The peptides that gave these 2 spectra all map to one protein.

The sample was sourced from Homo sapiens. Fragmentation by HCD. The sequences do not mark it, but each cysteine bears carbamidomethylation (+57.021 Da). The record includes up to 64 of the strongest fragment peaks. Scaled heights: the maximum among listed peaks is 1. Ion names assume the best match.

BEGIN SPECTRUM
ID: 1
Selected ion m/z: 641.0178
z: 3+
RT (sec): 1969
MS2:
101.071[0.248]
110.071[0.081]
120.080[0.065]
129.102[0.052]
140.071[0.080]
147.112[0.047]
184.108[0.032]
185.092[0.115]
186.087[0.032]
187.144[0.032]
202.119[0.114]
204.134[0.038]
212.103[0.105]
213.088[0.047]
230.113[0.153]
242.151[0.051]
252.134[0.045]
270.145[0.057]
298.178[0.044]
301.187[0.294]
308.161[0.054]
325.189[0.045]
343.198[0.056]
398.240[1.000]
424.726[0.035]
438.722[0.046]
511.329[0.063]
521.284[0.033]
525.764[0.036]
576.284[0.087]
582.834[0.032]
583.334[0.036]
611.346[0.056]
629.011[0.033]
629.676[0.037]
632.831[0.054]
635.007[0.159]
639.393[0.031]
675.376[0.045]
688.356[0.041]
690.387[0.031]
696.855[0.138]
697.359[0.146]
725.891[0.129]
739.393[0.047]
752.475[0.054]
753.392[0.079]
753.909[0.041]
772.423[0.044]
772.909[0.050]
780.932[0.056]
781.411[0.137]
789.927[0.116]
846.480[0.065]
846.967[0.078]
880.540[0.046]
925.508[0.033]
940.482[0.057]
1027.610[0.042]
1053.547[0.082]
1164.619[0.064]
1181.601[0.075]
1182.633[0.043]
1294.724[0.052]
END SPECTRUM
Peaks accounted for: 101.071 a1; 110.071 Imm-H; 120.080 Imm-F; 129.102 y1-H2O; 147.112 y1; 186.087 int(QG); 202.119 a2; 204.134 y2; 212.103 b2-H2O; 213.088 b2-NH3; 230.113 b2; 242.151 int(IQ); 252.134 int(PPG); 301.187 y3; 325.189 b3-H2O; 343.198 b3; 398.240 y4; 438.722 b8-H2O++; 511.329 y5; 576.284 b10-H2O++; 582.834 y10++; 583.334 y10++ isotope; 611.346 y11++; 632.831 b11-H2O++; 635.007 p-H2O+++; 639.393 y6; 675.376 y12++; 696.855 b12-H2O++; 697.359 b12-NH3++; 725.891 y13++; 739.393 b7-H2O; 752.475 y7; 753.392 b13-H2O++; 753.909 b13-NH3++; 780.932 y14-H2O++; 781.411 y14-NH3++; 789.927 y14++; 846.480 y15++; 880.540 y8; 1027.610 y9
Top hit: QTIQTQGHFQLQLPPGK
Conf.: almost certain, 99%

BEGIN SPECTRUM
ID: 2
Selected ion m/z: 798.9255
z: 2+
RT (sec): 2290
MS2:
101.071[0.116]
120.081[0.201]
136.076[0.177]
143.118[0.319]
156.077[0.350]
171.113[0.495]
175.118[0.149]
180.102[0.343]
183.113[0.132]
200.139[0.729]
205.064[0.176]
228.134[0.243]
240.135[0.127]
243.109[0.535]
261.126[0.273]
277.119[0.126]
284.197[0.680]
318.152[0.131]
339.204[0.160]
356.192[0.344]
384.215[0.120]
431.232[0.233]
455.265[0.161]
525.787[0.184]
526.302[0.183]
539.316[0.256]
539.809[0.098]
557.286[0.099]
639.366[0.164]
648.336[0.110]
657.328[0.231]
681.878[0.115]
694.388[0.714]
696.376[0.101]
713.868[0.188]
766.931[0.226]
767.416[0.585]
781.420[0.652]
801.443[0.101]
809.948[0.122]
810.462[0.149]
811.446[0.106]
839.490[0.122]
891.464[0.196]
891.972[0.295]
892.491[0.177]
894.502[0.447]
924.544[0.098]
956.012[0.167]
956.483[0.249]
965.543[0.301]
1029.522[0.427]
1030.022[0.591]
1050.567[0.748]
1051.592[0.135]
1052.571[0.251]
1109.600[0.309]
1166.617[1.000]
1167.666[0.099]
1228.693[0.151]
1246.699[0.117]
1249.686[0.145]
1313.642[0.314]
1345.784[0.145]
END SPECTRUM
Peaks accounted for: 143.118 a2; 156.077 y1; 171.113 b2; 205.064 int(M(ox)G); 240.135 int(PAA); 243.109 y2; 261.126 int(LM(ox)); 284.197 b3; 339.204 int(PAAV); 356.192 y3; 431.232 b4; 455.265 y4; 526.302 y5; 539.316 int(PAAVIS); 657.328 y14++; 694.388 y7; 713.868 y15++; 781.420 y8; 894.502 y9; 965.543 y10; 1052.571 y11; 1109.600 y12; 1166.617 y13; 1313.642 y14
Top hit: AVLM(ox)GGSALSPAAVISH
Conf.: almost certain, 99%

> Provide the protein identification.
Thyroglobulin (TG, P01266).